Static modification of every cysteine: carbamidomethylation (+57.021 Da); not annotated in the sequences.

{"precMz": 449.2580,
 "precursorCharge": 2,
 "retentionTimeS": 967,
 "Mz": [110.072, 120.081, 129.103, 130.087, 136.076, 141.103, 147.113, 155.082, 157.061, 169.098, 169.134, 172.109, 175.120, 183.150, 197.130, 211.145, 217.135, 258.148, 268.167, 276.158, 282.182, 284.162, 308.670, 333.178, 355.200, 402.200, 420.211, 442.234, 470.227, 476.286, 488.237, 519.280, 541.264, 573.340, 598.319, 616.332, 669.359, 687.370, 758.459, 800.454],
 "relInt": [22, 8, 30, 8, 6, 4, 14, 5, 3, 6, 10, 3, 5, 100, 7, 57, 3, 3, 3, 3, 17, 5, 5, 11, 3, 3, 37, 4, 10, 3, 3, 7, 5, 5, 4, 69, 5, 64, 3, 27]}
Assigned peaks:
147.113 → y1
276.158 → y2
333.178 → y3
420.211 → y4
519.280 → y5
616.332 → y6
308.670 → y6^2
687.370 → y7
800.454 → y8
211.145 → b2
282.182 → b3
129.103 → y1-H2O
130.087 → y1-NH3
258.148 → y2-H2O
402.200 → y4-H2O
598.319 → y6-H2O
669.359 → y7-H2O
183.150 → a2
141.103 → int. AP-CO
169.098 → int. AP
169.134 → int. PV-CO
197.130 → int. PV
268.167 → int. APV
284.162 → int. PVS
355.200 → int. APVS
470.227 → int. PVSGE
Interpretation: PLAPVSGEK
Posterior probability: 99%
Other candidates: nothing close
Modifications: none
Molecular formula: C40H68N10O13
Calculated mass: 896.4967 Da
Matched intensity: 87%
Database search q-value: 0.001
From protein: Lipase maturation factor 2 (LMF2, Q9BU23)
Species: Homo sapiens
Order not shown by the fragments: none

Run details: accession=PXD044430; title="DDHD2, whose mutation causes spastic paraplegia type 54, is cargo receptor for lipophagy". The sample under study is from Homo sapiens. The sample: strain: 293T; material: cell lysate; genotype: FLAG-DDHD2 overexpression; treatment: oleic acid; extract: anti-FLAG immunoprecipitation. Digest: trypsin. Data were collected with HCD fragmentation on Orbitrap Fusion Lumos.